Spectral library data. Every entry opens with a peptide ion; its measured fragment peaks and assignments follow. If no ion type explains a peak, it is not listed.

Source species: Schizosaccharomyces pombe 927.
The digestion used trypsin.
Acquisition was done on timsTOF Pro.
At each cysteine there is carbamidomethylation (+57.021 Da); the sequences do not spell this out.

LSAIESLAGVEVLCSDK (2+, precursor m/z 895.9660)
(254.148 34) <b3-H2O>
(272.162 26) <b3>
(349.168 46) <y3>
(385.244 28) <b4>
(509.201 100) <y4>
(514.284 37) <b5>
(583.308 63) <b6-H2O>
(601.318 69) <b6>
(622.286 62) <y5>
(696.388 24) <b7-H2O>
(714.405 23) <b7>
(721.361 43) <y6>
(767.434 21) <b8-H2O>
(842.467 33) <b9>
(850.391 39) <y7>
(949.472 27) <y8>
(1006.484 74) <y9>
(1077.528 57) <y10>
Estimated confidence: 99%

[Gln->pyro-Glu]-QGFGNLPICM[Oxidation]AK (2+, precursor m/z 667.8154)
(288.130 7) <a3>
(316.125 15) <b3>
(319.138 10) <internal FGN>
(365.182 6) <y3>
(373.145 10) <b4>
(461.213 8) <y4-CH4SO>
(469.182 6) <b5-H2O>
(487.194 19) <b5>
(518.211 6) <internal PICM[Oxidation]>
(525.215 10) <y4>
(574.299 9) <y5-CH4SO>
(583.251 5) <b6-NH3>
(600.277 45) <b6>
(638.309 6) <y5>
(671.357 47) <y6-CH4SO>
(735.353 100) <y6>
(848.436 8) <y7>
(945.457 4) <y8-NH3>
Estimated confidence: 99%

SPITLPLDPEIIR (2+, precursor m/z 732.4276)
(326.168 4) <internal PLD>
(371.227 6) <a4>
(381.211 39) <b4-H2O>
(399.222 22) <b4>
(401.286 8) <y3>
(425.278 6) <internal PITL>
(484.312 14) <a5>
(494.297 23) <b5-H2O>
(512.307 25) <b5>
(609.379 9) <y5-H2O>
(627.382 36) <y5>
(688.913 5) <y12(2+)>
(689.412 6) <y12(2+) isotope>
(742.416 8) <y6>
(952.546 100) <y8>
(1065.618 5) <y9>
(1166.690 5) <y10>
Estimated confidence: 99%

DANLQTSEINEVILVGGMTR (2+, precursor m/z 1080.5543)
(299.170 9) <internal ANL>
(301.116 8) <b3>
(464.225 7) <y4>
(521.249 100) <y5>
(542.257 12) <b5>
(620.314 18) <y6>
(643.308 11) <b6>
(733.401 58) <y7>
(846.487 20) <y8>
(945.551 17) <y9>
(1071.555 13) <precursor-H2O(2+)>
(1072.048 23) <precursor-NH3(2+)>
(1188.644 11) <y11>
(1859.999 14) <y17>
(2160.095 38) <precursor>
Estimated confidence: 99%